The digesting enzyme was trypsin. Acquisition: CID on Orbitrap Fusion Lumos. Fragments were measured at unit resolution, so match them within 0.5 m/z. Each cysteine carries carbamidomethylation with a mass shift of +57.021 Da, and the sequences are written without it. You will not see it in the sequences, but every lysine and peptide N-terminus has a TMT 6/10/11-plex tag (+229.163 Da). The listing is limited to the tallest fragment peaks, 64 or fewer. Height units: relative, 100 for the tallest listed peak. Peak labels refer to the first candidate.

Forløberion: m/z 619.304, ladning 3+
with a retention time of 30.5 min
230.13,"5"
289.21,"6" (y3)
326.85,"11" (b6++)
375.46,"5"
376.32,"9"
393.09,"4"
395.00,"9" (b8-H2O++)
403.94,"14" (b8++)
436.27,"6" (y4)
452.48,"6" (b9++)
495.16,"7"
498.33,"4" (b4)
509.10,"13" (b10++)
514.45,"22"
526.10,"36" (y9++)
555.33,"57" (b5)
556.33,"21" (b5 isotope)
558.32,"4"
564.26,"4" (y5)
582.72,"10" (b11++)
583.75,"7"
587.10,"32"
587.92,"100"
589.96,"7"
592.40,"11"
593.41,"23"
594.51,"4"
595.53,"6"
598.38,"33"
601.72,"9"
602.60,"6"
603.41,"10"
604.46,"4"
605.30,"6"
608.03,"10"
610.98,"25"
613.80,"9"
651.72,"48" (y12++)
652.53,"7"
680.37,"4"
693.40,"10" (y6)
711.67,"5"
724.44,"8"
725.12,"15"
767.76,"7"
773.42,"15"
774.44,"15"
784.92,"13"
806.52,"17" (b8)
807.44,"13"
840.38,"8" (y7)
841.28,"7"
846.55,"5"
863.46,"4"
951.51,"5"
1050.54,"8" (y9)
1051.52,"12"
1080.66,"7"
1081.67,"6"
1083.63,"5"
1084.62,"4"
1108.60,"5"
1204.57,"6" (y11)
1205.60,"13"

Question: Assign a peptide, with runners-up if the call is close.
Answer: {"GGPGGPPGPLM(ox)EQM(ox)GGR": "99%"}

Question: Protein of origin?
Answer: RNA-binding protein EWS (EWSR1, Q01844), residues 616 to 632.

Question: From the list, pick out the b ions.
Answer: b4, b5, b6, b8, b9, b10 and b11.

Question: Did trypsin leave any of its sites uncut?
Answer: None present.

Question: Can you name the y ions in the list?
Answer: y3, y4, y5, y6, y7, y9, y11 and y12.